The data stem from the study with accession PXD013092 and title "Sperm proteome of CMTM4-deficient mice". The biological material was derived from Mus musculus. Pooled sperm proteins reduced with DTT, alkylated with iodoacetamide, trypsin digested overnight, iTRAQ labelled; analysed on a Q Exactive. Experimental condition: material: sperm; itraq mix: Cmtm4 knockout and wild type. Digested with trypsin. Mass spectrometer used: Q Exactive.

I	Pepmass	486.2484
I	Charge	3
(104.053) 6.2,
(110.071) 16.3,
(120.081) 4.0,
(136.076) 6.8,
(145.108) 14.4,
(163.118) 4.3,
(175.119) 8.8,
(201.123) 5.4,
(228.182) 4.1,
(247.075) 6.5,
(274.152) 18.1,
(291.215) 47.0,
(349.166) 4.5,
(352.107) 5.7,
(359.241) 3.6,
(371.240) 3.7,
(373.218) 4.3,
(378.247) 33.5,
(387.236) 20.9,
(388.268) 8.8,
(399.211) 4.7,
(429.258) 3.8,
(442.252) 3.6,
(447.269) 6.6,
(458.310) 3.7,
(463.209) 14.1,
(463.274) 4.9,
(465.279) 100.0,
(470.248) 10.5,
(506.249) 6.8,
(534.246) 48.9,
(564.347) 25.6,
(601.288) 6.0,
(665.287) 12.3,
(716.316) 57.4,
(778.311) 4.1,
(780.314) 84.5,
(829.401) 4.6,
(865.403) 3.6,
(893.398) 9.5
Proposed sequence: [iTRAQ4plex]-GM[Oxidation]GGAMDLVSSK[iTRAQ4plex] (very strong, 99%)
Mods: an iTRAQ 4-plex tag on the N-terminus, oxidation on M2 and an iTRAQ 4-plex tag on K12 | Theoretical neutral mass: 1455.7305 Da | Intensity explained: 79% | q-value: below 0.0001 | Neutral mass: 1455.723 Da | Order not shown by the fragments: G1-M2
Labelled peaks: 104.053: imm(M), 145.108: cleaved tag, 247.075: internal MD, 291.215: y1, 349.166: b2, 378.247: y2, 399.211: b4-CH4SO, 447.269: y3-H2O, 463.209: b4, 465.279: y3, 470.248: b5-CH4SO, 506.249: a5, 534.246: b5, 564.347: y4, 601.288: b6-CH4SO, 665.287: b6, 716.316: b7-CH4SO, 780.314: b7, 829.401: b8-CH4SO, 865.403: a8, 893.398: b8